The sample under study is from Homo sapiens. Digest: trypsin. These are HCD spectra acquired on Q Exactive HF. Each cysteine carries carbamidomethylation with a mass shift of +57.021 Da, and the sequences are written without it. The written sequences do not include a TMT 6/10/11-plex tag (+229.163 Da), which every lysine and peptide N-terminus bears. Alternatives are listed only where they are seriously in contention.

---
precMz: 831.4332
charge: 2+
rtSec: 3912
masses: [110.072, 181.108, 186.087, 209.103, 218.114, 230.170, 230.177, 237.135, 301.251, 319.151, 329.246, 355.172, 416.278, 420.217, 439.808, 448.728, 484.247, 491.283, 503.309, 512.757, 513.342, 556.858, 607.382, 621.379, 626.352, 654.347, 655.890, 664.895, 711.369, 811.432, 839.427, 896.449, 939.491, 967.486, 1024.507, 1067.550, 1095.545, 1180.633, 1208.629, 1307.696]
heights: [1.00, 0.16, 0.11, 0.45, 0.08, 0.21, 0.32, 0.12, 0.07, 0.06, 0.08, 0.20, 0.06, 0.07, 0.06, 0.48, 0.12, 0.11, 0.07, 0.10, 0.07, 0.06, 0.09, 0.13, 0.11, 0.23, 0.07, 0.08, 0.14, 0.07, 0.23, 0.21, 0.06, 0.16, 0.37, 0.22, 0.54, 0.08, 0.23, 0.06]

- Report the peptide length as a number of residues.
  The peptide has 15 residues.

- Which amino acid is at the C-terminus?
  Glutamine, symbol Q.

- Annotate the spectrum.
  110.072	imm H
181.108	internal HA-CO
186.087	internal GQ
209.103	internal HA
218.114	y2
230.170	tag ion
237.135	internal VH
355.172	y3
491.283	b3
626.352	a4
654.347	b4
711.369	b5
811.432	a6
839.427	b6
896.449	b7
939.491	a8
967.486	b8
1024.507	b9
1067.550	a10
1095.545	b10
1180.633	a11
1208.629	b11
1307.696	b12

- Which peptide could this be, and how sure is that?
  GFGYGQGAGALVHAQ - very strong

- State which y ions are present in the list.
  y2 and y3.

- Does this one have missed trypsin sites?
  None present.

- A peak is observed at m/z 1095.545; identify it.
  The peak at m/z 1095.545 is the ion b10, which here means the first 10 residues (GFGYGQGAGA), charge 1+.

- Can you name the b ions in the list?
  b3, b4, b5, b6, b7, b8, b9, b10, b11 and b12.